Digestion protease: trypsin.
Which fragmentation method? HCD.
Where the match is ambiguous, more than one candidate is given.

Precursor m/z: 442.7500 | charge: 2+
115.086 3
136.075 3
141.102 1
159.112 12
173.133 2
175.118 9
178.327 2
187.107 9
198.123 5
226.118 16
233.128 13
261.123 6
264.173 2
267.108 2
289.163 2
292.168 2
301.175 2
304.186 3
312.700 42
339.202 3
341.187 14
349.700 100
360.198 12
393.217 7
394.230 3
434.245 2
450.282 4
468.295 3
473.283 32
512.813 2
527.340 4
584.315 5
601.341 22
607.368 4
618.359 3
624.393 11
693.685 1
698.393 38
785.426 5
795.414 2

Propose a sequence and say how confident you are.
VSPQLANR
Certainty: 0.99
Next best: -

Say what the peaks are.
159.112 = a2, 175.118 = y1, 187.107 = b2, 198.123 = internal-PQ-CO, 226.118 = internal-PQ, 289.163 = y2, 301.175 = y5^2+, 339.202 = internal-PQL, 341.187 = y6-NH3^2+, 349.700 = y6^2+, 360.198 = y3, 393.217 = y7^2+, 473.283 = y4, 584.315 = y5-NH3, 601.341 = y5, 698.393 = y6, 785.426 = y7

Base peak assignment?
You are looking at y6^2+ at m/z 349.700, which corresponds to the last 6 residues (PQLANR), charge 2+.